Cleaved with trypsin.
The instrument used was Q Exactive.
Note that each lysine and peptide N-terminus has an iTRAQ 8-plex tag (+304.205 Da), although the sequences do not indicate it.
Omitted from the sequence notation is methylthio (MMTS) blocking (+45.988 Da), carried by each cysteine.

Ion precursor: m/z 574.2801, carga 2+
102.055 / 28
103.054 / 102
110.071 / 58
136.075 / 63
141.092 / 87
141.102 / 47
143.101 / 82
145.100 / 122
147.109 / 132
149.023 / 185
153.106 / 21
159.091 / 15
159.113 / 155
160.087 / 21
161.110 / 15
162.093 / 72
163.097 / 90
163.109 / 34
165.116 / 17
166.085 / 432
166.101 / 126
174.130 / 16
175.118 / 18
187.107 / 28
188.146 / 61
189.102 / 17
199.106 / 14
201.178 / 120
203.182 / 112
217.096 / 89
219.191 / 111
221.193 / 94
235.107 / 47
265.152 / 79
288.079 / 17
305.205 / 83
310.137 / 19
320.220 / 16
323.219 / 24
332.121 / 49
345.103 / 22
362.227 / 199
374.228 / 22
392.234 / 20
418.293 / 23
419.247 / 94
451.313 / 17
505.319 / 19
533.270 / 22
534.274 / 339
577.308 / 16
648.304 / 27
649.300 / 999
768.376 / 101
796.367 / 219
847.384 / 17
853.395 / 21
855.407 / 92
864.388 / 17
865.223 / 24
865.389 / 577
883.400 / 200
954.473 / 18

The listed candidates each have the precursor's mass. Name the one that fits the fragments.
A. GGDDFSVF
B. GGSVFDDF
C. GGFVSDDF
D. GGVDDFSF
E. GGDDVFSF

Selected: A, GGDDFSVF. For the b and y ions, the match counts are 8 for A, 3 for B, 3 for C, 3 for D and 5 for E.

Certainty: near certain
Fragment matches: 649.300 = b4+, 865.389 = b6-H2O+, 166.085 = y1+, 534.274 = b3+, 796.367 = b5+, 883.400 = b6+, 362.227 = b1+, 768.376 = a5+, 419.247 = b2+, 855.407 = a6+, 217.096 = int(FS-H2O), 265.152 = y2+, 235.107 = int(FS), 187.107 = int(SV), 288.079 = int(GDD)